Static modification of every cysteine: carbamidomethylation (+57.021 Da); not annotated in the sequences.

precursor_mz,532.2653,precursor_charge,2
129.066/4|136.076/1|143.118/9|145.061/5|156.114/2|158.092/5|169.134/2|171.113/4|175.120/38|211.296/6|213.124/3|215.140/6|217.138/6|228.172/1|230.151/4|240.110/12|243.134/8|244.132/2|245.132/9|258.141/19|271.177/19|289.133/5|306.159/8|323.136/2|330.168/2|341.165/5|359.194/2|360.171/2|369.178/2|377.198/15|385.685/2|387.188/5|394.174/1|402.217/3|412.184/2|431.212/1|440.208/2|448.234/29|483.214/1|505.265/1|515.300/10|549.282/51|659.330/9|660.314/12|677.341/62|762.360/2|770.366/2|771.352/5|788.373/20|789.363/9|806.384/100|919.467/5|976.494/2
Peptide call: SGIEQTAAMR
Reliability: secure
Modified residues: none
Share of listed intensity explained: 77%
Backbone bonds with an ion: 9 of 9
Source protein: Acyl-CoA thioesterase 2 (tesB, Q57AZ8)
Organism: Brucella abortus
Precursor neutral mass: 1062.516 Da
Ion assignments: [(175.120, "y1"), (306.159, "y2"), (377.198, "y3"), (448.234, "y4"), (549.282, "y5"), (677.341, "y6"), (806.384, "y7"), (919.467, "y8"), (976.494, "y9"), (145.061, "b2"), (387.188, "b4"), (158.092, "y1-NH3"), (289.133, "y2-NH3"), (360.171, "y3-NH3"), (431.212, "y4-NH3"), (659.330, "y6-H2O"), (660.314, "y6-NH3"), (330.168, "y6-H2O²⁺"), (788.373, "y7-H2O"), (789.363, "y7-NH3"), (369.178, "b4-H2O"), (230.151, "a3"), (359.194, "a4"), (143.118, "internal GI-CO"), (171.113, "internal GI"), (215.140, "internal IE-CO"), (243.134, "internal IE")]

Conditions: The sample derives from Brucella abortus. The sample: strain: 104-M; material: cells. Protease: trypsin. Note that the instrument was Q Exactive.